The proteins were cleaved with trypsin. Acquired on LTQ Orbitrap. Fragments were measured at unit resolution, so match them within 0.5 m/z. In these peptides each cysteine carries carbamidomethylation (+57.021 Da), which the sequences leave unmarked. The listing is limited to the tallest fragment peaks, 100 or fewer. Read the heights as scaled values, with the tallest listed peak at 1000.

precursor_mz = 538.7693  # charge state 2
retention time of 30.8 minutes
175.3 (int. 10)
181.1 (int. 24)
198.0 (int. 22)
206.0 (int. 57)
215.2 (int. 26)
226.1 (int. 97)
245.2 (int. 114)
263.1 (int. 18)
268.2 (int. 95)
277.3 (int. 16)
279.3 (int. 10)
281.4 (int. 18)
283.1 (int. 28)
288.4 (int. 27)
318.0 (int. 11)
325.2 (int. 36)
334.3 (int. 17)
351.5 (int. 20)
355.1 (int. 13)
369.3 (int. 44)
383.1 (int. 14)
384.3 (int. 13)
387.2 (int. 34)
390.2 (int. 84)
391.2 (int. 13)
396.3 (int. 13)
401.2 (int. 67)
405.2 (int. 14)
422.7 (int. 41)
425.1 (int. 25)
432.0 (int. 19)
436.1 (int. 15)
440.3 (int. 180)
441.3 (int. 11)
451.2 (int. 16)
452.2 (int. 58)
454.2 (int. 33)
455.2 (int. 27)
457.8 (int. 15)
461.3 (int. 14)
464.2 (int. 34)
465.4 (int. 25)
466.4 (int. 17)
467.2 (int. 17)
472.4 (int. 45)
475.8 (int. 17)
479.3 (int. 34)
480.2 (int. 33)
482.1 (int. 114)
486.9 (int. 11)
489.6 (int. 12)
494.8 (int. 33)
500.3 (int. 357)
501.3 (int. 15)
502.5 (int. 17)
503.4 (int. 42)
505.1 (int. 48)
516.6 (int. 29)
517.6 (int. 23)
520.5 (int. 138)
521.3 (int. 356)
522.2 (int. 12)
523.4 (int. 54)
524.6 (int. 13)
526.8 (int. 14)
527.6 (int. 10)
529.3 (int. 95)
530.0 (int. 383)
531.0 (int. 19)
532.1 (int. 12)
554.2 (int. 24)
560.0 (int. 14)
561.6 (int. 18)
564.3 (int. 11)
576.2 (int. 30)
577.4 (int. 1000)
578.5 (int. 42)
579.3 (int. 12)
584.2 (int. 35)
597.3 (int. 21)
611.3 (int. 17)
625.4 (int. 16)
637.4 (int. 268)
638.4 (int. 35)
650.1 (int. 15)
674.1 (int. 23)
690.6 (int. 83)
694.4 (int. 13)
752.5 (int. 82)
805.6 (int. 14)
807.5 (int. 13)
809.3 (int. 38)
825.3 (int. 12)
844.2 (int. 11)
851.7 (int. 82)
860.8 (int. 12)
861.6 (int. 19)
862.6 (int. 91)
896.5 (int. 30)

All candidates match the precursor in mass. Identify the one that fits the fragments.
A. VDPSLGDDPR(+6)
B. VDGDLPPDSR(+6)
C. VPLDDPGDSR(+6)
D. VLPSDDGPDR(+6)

VDGDLPPDSR(+6), choice B.

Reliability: 99%
Peak identities:
181.1  y1+
268.2  y2+
577.4  y5+
690.6  y6+
862.6  y8+
215.2  b2+
387.2  b4+
500.3  b5+
597.3  b6+
896.5  b9+
369.3  b4-H2O+
530.0  p-H2O++
501.3  b5+ iso1
578.5  y5+ iso1